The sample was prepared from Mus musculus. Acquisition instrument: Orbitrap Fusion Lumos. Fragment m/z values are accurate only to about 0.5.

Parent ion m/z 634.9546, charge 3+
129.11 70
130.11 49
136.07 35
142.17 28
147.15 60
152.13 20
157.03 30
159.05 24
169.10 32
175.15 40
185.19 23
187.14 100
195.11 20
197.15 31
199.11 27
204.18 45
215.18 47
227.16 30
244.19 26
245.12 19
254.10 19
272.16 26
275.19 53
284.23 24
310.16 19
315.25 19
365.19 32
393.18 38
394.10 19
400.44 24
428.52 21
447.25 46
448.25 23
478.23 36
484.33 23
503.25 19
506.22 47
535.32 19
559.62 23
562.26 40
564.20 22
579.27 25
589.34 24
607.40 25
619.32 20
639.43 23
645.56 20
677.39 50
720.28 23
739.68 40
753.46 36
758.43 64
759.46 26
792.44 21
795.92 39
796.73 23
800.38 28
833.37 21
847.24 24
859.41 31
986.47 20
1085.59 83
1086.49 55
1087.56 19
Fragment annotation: 129.11 y1-H2O, 147.15 y1, 187.14 a2, 197.15 b2-H2O, 204.18 y2, 215.18 b2, 275.19 y3, 310.16 b3-H2O, 447.25 y5, 562.26 y6, 758.43 y8, 759.46 y8 isotope, 795.92 y16-H3PO4^2, 800.38 b7-H2O, 859.41 y9, 1085.59 y11, 1086.49 y11 isotope
Peptide candidates: {"LTLS(+79.97)EGHPETPVDGDAGK": 0.95}
Modifications: phosphorylation on S4 | Molecular formula: C77H124N21O33P | Calculated mass: 1901.8408 Da | Bond coverage: 9 of 17 | From protein: Protein prune homolog 2 (Prune2, Q52KR3) | Species: Mus musculus | Measured neutral mass: 1901.842 Da